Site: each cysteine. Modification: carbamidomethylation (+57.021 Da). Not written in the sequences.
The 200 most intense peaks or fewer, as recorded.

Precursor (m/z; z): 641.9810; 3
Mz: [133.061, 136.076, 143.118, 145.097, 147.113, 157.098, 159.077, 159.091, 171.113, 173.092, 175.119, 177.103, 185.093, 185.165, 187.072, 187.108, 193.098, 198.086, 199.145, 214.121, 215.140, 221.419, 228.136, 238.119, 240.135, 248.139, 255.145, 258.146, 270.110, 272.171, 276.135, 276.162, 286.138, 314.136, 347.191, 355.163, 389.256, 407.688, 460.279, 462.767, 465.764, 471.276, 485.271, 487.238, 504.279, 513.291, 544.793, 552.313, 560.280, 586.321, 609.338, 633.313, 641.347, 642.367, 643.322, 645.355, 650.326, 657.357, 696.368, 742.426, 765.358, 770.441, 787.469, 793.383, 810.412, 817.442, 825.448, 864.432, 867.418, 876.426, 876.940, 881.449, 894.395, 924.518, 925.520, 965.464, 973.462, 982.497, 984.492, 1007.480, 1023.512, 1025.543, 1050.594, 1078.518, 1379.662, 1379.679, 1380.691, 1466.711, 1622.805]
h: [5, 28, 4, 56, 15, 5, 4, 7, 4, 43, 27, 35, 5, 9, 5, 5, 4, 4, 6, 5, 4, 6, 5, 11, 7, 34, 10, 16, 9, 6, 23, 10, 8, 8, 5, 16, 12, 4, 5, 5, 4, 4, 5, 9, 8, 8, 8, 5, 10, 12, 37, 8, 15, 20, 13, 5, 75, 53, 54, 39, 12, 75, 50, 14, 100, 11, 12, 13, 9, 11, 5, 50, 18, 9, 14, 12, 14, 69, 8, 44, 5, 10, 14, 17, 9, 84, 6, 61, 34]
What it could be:
1. TAEGVSPEQAEHDLLAEK - 0.99
Calculated mass: 1922.9222 Da; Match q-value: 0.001; Precursor neutral mass: 1922.921 Da
Fragment annotation:
| m/z | ion |
|---|---|
| 145.10 | a2 |
| 147.11 | y1 |
| 173.09 | b2 |
| 258.15 | y2-H2O |
| 286.14 | internal-EGV |
| 314.14 | internal-SPE |
| 347.19 | y3 |
| 355.16 | internal-PEQ |
| 460.28 | y4 |
| 825.45 | y7 |
| 867.42 | y16-H2O²⁺ |
| 876.43 | y16²⁺ |
| 1379.68 | y12 |
| 1380.69 | y12+i |
| 1466.71 | y13 |
| 1622.81 | y15 |

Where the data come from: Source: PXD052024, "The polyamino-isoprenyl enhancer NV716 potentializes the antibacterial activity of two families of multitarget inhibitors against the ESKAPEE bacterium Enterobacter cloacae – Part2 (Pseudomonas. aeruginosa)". The origin of the sample is Pseudomonas aeruginosa BWHPSA046. Lysate (1 mg/mL) incubated with CyC32yne 200 µM or DMSO overnight; click reaction with desthiobiotin-PEG3-azide; acetone precipitation; streptavidin enrichment; in-gel trypsin digestion; nanoLC-MS/MS on Q Exactive Plus (HCD). Digest: trypsin. Analysis was carried out on Q Exactive Plus. Fragment m/z values are singly charged equivalents where a charge could be assigned, and as recorded otherwise.